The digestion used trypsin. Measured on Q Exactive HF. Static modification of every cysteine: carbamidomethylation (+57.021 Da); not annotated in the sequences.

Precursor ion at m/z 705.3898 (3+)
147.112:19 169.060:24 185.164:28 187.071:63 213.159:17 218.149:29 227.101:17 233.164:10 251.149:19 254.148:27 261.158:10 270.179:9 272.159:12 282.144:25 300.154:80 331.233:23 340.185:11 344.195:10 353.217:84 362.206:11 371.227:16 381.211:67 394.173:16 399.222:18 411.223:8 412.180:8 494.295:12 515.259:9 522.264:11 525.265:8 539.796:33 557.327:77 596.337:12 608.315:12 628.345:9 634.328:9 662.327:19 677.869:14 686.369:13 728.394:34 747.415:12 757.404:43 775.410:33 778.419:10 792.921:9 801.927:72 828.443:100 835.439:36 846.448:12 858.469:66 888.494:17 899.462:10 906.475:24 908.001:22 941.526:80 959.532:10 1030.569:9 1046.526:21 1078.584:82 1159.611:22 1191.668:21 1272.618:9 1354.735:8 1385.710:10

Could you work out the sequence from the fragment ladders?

The precursor's neutral mass is 2113.148 Da, given m/z 705.3898 and charge 3+.

Take water plus a proton (19.018) as the start and read the y series from the C-terminus:
y1 147.112: +128.094 = K
y2 218.149: +71.037 = A
y3 331.233: +113.084 = L/I
y5 557.327: +226.094 = a gap that fits E + P (order open)
y6 686.369: +129.042 = E
y7 757.404: +71.035 = A
y8 828.443: +71.039 = A
y9 941.526: +113.083 = L/I
y10 1078.584: +137.058 = H
y11 1191.668: +113.084 = L/I
y12 1354.735: +163.067 = Y
Remainder from the last y ion to MH+: 759.42 = a gap that this step does not resolve

b series (read from the N-terminus; start 1.007, a proton):
b? 187.071: +186.064 = a gap that fits W, or A + D, or E + G (order open)
b? 300.154: +113.083 = L/I
b? 399.222: +99.068 = V

Given the precursor mass, the b ion at 399.222 and the y ion at 1354.735 break bonds that are 361.21 apart: a gap that this step does not resolve

Partial sequence: [gap 186.064]LV[gap 361.21]YLHLAAE[gap 226.094]LAK. I and L are not distinguished.

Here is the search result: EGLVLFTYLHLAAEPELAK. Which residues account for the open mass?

186.064 = EG (calculated 186.064)
361.21 = LFT (calculated 361.200)
226.094 = PE (calculated 226.095)
Total: 2113.146 Da calculated, 2113.148 Da from the precursor.

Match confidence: near certain
Identified fragments: y1 at 147.112, b2-H2O at 169.060, internal-LV-CO at 185.164, b2 at 187.071, internal-LV at 213.159, y2 at 218.149, internal-EP at 227.101, internal-LF-CO at 233.164, internal-LH at 251.149, internal-LF at 261.158, internal-GLV at 270.179, a3 at 272.159, b3-H2O at 282.144, b3 at 300.154, y3 at 331.233, internal-PEL at 340.185, internal-LFT-H2O at 344.195, internal-LFT at 362.206, a4 at 371.227, b4-H2O at 381.211, b4 at 399.222, internal-PELA at 411.223, b5-H2O at 494.295, internal-TYLH at 515.259, internal-LFTY at 525.265, y10²⁺ at 539.796, y5 at 557.327, y11²⁺ at 596.337, y12²⁺ at 677.869, y6 at 686.369, y13²⁺ at 728.394, y7 at 757.404, y14-H2O²⁺ at 792.921, y14²⁺ at 801.927, y8 at 828.443, y15²⁺ at 858.469, y16²⁺ at 908.001, y9 at 941.526, y10 at 1078.584, y11 at 1191.668, y12 at 1354.735